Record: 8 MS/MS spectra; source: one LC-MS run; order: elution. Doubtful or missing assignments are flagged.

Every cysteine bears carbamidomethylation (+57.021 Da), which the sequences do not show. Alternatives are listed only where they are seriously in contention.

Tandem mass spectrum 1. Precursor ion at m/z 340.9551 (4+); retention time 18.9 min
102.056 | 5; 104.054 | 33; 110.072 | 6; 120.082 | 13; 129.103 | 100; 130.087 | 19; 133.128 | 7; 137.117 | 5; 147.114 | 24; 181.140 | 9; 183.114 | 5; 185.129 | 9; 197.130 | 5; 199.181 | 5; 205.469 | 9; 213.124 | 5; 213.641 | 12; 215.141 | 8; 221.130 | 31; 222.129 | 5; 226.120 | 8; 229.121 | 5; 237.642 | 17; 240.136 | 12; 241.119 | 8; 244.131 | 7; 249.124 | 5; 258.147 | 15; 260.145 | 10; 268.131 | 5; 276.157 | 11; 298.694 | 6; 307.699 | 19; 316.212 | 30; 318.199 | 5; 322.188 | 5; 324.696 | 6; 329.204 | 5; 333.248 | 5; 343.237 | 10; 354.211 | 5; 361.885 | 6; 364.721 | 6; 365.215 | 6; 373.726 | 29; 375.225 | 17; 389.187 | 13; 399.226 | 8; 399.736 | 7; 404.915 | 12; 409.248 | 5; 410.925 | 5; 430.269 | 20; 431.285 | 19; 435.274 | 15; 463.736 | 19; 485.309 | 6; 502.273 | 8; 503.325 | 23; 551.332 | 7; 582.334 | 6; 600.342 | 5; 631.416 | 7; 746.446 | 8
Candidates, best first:
* MKEILDKKVEK (99%)
Error: +8.6 ppm | Bonds covered: 9 of 10
Fragment matches:
129.103  y(1)-H2O
104.054  immonium M
316.212  y(5)++
373.726  y(6)++
147.114  y(1)
503.325  y(4)
430.269  y(7)++
307.699  y(5)-NH3++
130.087  y(1)-NH3
375.225  y(3)
258.147  y(2)-H2O
389.187  b(3)
276.157  y(2)
260.145  b(2)
502.273  b(4)
746.446  y(6)
631.416  y(5)
551.332  y(9)++
244.131  internal DK
365.215  y(6)-NH3++
364.721  y(6)-H2O++
485.309  y(4)-H2O
102.056  immonium E
229.121  internal LD

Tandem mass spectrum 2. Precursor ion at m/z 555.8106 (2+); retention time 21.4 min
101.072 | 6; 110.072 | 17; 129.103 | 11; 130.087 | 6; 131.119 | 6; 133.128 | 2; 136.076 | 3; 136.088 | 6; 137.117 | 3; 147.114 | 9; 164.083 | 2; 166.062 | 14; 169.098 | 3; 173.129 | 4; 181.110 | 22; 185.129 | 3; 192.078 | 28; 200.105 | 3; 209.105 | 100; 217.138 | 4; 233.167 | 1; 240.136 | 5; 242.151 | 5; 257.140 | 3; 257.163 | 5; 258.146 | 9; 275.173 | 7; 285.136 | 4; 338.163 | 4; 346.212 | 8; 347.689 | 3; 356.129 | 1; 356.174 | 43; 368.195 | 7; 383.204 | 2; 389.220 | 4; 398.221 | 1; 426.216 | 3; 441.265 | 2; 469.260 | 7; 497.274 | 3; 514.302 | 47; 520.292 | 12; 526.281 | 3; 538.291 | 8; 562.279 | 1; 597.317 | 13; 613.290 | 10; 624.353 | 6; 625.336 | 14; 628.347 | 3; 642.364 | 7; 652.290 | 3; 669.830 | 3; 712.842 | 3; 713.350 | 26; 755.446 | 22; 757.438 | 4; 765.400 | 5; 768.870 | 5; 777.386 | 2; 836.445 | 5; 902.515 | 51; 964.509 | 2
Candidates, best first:
* AHFIQPAAQK (99%)
Error: +7.6 ppm | Bonds covered: 9 of 9 | Protein match: SWI/SNF-related matrix-associated actin-dependent regulator of chromatin subfamily A member 5 (SMARCA5, O60264)
Fragment matches:
209.105  b(2)
902.515  y(8)
514.302  y(5)
356.174  b(3)
181.110  a(2)
755.446  y(7)
110.072  immonium H
625.336  y(6)-NH3
597.317  b(5)
520.292  y(9)++
129.103  y(1)-H2O
147.114  y(1)
258.146  y(2)-NH3
346.212  y(3)
469.260  b(4)
368.195  internal QPAA
642.364  y(6)
275.173  y(2)
101.072  immonium Q
130.087  y(1)-NH3
257.163  y(2)-H2O
242.151  internal IQ
765.400  b(7)
240.136  internal PAA
836.445  b(8)
389.220  internal FIQ
338.163  b(3)-H2O
285.136  internal HF
347.689  b(6)++
497.274  y(5)-NH3
169.098  internal PA
526.281  internal HFIQ
257.140  internal HF-CO
200.105  internal AQ
441.265  a(4)
383.204  b(7)++
964.509  b(9)
398.221  internal HFI

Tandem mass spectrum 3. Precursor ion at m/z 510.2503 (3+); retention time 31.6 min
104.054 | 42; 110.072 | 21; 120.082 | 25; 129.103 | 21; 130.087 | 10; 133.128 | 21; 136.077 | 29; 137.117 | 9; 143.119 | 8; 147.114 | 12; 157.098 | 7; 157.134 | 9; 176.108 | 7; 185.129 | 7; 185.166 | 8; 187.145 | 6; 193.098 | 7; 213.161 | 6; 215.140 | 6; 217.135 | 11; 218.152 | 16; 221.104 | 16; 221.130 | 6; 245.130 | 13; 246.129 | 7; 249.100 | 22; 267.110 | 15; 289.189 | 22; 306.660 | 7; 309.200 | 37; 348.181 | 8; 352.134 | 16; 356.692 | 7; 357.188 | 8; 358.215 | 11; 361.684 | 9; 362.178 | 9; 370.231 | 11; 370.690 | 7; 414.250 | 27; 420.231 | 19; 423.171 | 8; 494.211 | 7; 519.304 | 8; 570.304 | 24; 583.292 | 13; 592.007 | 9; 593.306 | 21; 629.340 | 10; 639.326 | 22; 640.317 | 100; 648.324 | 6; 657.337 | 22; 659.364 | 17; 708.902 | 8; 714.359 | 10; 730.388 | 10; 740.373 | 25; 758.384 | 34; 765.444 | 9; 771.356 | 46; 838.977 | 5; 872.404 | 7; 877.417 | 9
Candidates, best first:
* ALRDNSTMGYMAAK (99%)
Error: +7.6 ppm | Bonds covered: 10 of 13 | Protein match: Heat shock protein HSP 90-alpha (HSP90AA1, P07900)
Fragment matches:
640.317  y(6)
771.356  y(7)
104.054  immonium M
758.384  b(7)
136.077  immonium Y
740.373  b(7)-H2O
570.304  b(5)
289.189  y(3)
657.337  b(6)
639.326  b(6)-H2O
129.103  y(1)-H2O
420.231  y(4)
218.152  y(2)
352.134  internal MGY
583.292  y(5)
147.114  y(1)
730.388  a(7)
629.340  a(6)
130.087  y(1)-NH3
157.134  a(2)
423.171  internal GYMA
872.404  y(8)
185.129  b(2)
370.690  b(7)-H2O++

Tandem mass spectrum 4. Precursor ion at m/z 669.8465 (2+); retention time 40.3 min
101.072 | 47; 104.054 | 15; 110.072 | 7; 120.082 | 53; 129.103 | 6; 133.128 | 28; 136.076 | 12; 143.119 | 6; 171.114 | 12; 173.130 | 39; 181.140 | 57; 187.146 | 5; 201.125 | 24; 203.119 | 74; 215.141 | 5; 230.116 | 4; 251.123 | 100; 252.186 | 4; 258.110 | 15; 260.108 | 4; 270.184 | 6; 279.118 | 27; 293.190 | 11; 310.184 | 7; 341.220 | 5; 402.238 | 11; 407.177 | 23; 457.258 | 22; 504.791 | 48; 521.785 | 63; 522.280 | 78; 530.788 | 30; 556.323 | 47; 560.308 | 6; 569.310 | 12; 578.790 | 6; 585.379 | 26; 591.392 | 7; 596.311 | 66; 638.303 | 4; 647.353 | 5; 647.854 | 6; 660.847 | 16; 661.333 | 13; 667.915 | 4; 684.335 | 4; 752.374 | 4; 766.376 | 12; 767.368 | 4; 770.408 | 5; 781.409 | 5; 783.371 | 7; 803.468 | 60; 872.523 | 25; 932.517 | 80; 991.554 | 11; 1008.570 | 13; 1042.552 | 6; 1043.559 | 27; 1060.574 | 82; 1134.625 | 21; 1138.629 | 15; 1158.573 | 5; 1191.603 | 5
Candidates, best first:
* YDKYVNVFYK (30%)
Fragment matches:
1060.574  y(8)
522.280  y(8)-NH3++
120.082  immonium F
556.323  y(4)
530.788  y(8)++
1043.559  y(8)-NH3
660.847  prec-H2O++
661.333  prec-NH3++
136.076  immonium Y
783.371  b(6)
129.103  y(1)-H2O
1158.573  y(9)-NH3

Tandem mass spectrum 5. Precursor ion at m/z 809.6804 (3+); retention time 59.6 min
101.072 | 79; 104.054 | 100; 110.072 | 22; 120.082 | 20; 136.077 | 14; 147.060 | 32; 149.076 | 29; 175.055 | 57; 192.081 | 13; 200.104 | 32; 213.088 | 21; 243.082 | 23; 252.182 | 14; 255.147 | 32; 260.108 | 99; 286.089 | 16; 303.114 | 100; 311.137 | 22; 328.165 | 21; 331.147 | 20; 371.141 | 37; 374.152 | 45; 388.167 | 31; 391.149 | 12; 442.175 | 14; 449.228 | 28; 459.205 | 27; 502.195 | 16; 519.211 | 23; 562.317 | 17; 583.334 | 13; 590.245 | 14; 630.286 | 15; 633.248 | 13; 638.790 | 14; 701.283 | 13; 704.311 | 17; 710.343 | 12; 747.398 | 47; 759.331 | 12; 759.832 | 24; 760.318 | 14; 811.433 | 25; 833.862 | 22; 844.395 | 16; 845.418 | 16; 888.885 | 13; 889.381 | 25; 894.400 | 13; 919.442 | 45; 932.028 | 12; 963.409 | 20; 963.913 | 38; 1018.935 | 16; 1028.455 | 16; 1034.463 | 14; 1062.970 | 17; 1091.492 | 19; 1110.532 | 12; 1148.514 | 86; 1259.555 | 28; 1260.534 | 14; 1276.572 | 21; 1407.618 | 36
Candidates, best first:
* [+43.0058]-MQAQMQMQMQGGDGDGGALGHHV (99%)
Error: +8.6 ppm | Bonds covered: 16 of 22 | Protein match: Septin-2 (SEPTIN2, Q15019)
Fragment matches:
104.054  immonium M
303.114  b(2)
260.108  internal QM
1148.514  y(13)
101.072  immonium Q
175.055  b(1)
747.398  y(8)
919.442  y(10)
374.152  b(3)
963.913  y(19)++ iso1
1407.618  y(15)
147.060  a(1)
255.147  y(2)
200.104  internal QA
388.167  internal QMQ
449.228  y(4)
1259.555  y(14)-NH3
459.205  internal QAQM
889.381  y(18)-NH3++
759.832  y(16)-NH3++
519.211  internal QMQM
110.072  immonium H
833.862  y(17)++
328.165  internal QAQ
1276.572  y(14)
963.409  y(19)++
331.147  internal AQM
1091.492  y(12)
704.311  y(15)++
1062.970  y(21)++
562.317  y(5)
286.089  b(2)-NH3
1018.935  y(20)-NH3++
638.790  y(14)++
1034.463  y(11)
633.248  b(5)
888.885  y(18)-H2O++
759.331  y(16)-H2O++
391.149  internal MQM

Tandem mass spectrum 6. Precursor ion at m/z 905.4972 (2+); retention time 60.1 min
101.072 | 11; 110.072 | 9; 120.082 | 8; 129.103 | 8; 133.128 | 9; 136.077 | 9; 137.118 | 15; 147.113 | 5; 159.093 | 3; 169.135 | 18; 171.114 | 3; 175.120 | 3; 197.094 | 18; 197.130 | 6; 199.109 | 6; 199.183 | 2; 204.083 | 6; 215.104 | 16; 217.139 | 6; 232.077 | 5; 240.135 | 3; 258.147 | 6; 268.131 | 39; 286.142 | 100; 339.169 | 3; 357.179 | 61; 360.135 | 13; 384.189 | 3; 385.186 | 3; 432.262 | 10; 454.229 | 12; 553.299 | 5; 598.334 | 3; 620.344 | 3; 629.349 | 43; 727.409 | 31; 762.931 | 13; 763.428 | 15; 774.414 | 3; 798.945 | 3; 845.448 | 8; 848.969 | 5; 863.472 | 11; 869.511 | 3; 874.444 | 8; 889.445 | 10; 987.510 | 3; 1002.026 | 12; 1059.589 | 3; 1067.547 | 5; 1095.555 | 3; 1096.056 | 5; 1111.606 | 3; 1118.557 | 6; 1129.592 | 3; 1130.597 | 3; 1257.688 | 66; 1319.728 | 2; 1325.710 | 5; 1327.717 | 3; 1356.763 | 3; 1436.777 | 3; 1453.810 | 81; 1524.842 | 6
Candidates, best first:
* [+42.0106]-ATAAPVPTTLAQVDREK (99%)
Error: +9.2 ppm | Bonds covered: 11 of 16 | Protein match: CCR4-NOT transcription complex subunit 9 (CNOT9, Q92600)
Fragment matches:
286.142  b(3)
1453.810  y(13)
1257.688  y(11)
357.179  b(4)
629.349  y(11)++
268.131  b(3)-H2O
727.409  y(13)++
197.094  b(2)-H2O
169.135  internal PV-CO
215.104  b(2)
763.428  y(14)++ iso1
762.931  y(14)++
454.229  b(5)
101.072  immonium Q
432.262  y(3)
845.448  y(7)
129.103  y(1)-H2O
258.147  a(3)
199.109  internal PT
197.130  internal PV
1524.842  y(14)
553.299  b(6)
848.969  y(16)++
147.113  y(1)
774.414  y(6)
339.169  b(4)-H2O
620.344  y(11)-H2O++
240.135  internal AAP
1436.777  y(13)-NH3
1059.589  y(9)
171.114  internal PT-CO
1356.763  y(12)

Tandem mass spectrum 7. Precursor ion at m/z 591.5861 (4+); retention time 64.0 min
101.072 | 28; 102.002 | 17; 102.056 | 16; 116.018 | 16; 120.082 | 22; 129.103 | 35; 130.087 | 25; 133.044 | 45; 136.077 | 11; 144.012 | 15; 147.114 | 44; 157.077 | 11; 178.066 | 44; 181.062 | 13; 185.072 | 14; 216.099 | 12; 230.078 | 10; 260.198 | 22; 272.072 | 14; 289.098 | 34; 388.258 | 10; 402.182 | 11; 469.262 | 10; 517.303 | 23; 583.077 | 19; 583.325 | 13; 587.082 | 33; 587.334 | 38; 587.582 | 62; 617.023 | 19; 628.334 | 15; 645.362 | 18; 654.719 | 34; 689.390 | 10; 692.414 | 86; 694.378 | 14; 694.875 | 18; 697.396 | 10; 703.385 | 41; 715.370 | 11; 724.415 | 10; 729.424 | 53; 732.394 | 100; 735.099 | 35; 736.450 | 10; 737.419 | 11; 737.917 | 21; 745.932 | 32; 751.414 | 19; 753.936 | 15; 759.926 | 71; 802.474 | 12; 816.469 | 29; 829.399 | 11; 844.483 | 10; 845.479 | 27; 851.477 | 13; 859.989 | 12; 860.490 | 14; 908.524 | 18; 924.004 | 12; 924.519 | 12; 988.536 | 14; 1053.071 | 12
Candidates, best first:
* CQLLWRPRPPTLLSQEQIK (99%)
Error: +8.8 ppm | Bonds covered: 13 of 18 | Protein match: Eukaryotic translation initiation factor 3 subunit B (EIF3B, P55884)
Fragment matches:
732.394  y(6)
692.414  y(17)+++
759.926  b(12)++
587.582  prec-NH3++++ iso1
133.044  a(1)
147.114  y(1)
703.385  b(11)++
587.334  prec-NH3++++
735.099  y(18)+++
129.103  y(1)-H2O
289.098  b(2)
654.719  y(16)+++
587.082  prec-H2O++++
816.469  b(13)++
101.072  immonium Q
845.479  y(7)
130.087  y(1)-NH3
517.303  y(4)
260.198  y(2)
617.023  y(15)+++
751.414  b(12)-NH3++
694.875  b(11)-NH3++
645.362  y(5)
102.056  immonium E
628.334  y(5)-NH3
753.936  y(13)++
860.490  b(14)++ iso1
988.536  b(16)++
694.378  b(11)-H2O++
272.072  b(2)-NH3
851.477  b(14)-NH3++
859.989  b(14)++
216.099  internal SQ
402.182  b(3)
715.370  y(6)-NH3
388.258  y(3)
469.262  b(11)+++

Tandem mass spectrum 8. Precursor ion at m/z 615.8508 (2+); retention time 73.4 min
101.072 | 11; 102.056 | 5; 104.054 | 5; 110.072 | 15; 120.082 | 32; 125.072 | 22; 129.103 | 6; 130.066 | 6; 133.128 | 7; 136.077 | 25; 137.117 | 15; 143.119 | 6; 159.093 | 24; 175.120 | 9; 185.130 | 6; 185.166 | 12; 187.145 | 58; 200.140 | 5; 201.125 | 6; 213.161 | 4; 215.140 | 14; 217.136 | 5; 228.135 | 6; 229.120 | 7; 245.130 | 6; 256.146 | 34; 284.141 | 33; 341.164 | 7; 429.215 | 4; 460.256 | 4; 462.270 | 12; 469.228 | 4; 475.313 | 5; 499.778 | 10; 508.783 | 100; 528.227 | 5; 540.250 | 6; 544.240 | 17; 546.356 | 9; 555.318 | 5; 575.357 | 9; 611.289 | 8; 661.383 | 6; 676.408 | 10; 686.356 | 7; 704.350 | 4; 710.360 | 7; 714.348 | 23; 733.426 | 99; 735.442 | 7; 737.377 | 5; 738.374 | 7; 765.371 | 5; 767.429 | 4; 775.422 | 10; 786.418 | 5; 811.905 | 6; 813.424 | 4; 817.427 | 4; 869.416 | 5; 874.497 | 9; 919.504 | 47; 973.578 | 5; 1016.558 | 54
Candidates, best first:
* TLPWGTLSSLR (99%)
Error: +8.3 ppm | Bonds covered: 7 of 10 | Protein match: Lysine-specific demethylase 9 (RSBN1, Q5VWQ0)
Fragment matches:
508.783  y(9)++
733.426  y(7)
187.145  a(2)
1016.558  y(9)
919.504  y(8)
256.146  internal PW-CO
284.141  internal PW
159.093  immonium W
215.140  b(2)
462.270  y(4)
676.408  y(6)
499.778  y(9)-H2O++
575.357  y(5)
175.120  y(1)
341.164  internal PWG
201.125  internal LS
460.256  y(8)++

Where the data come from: The sample under study is from Homo sapiens. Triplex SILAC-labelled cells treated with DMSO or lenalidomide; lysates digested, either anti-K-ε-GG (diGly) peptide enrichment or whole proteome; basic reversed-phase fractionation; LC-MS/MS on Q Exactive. Fragmentation type: HCD.